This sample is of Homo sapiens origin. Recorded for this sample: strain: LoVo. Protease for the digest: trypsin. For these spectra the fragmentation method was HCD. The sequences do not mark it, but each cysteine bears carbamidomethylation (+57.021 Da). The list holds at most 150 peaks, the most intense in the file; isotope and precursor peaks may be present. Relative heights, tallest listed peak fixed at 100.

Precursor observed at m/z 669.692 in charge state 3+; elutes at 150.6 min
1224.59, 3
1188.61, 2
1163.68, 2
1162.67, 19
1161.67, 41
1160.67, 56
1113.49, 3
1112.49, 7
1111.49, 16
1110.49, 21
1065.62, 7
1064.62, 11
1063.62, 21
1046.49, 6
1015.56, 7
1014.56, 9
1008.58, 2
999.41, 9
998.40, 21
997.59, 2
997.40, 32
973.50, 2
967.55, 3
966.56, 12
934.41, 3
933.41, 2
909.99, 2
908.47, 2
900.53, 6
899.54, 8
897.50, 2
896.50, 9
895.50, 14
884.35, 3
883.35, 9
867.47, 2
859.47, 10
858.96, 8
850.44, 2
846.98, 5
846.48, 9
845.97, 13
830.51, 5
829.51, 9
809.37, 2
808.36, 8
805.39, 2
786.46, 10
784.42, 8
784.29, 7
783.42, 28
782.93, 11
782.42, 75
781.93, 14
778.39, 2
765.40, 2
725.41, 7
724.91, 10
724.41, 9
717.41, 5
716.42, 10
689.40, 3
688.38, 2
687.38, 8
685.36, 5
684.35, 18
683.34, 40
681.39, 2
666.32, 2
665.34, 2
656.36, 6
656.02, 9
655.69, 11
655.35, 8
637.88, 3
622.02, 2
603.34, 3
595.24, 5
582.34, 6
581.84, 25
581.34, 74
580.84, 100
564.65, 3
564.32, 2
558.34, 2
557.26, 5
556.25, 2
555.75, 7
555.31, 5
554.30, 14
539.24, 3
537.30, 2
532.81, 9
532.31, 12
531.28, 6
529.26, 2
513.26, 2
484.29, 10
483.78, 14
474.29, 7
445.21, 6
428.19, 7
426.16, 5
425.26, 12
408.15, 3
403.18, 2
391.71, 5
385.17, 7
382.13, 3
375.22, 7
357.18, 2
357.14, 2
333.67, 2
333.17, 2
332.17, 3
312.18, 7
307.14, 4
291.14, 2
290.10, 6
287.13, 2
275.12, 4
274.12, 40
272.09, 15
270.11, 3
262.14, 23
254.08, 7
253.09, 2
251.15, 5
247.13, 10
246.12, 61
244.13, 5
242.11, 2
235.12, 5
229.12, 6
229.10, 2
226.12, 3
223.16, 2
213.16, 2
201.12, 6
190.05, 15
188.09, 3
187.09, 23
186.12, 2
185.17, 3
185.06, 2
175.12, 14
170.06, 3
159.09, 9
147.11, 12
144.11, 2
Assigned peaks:
147.11	y1+ +K
262.14	y2+ +D
375.22	y3+ +I
474.29	y4+ +V
603.34	y5+ +E
716.42	y6+ +L
829.51	y7+ +I
966.56	y8+ +H
483.78	y8++
1063.62	y9+ +P
532.31	y9++
1160.67	y10+ +P
580.84	y10++
724.41	y13++ +SSL
781.93	y14++ +D
845.97	y15++ +K
564.32	y15+++
445.21	b3+ +[Carbamyl]-SWK
244.13	y2-H2O+
428.19	b3-NH3+
272.09	DSS-H2O internal
290.10	DSS internal
332.17	PPH internal
558.34	PPHIL internal
689.40	PHILEV internal
159.09	immonium W
484.29	y8++ iso1
532.81	y9++ iso1
564.65	y15+++ iso1
581.34	y10++ iso1
581.84	y10++ iso2
582.34	y10++ iso3
724.91	y13++ iso1
830.51	y7+ iso1
846.48	y15++ iso1
846.98	y15++ iso2
1064.62	y9+ iso1
1065.62	y9+ iso2
1161.67	y10+ iso1
1162.67	y10+ iso2
1163.68	y10+ iso3
ID: [Carbamyl]-SWKDSSLPPHILEVIDK - 95%
Molecular formula: C91H143N23O28; Calculated monoisotopic mass: 2006.0473 Da; Bond coverage: 13 of 16; Species: Homo sapiens; Precursor neutral mass: 2006.054 Da; Order not fixed by the main ion series: S1-W2, S5-L7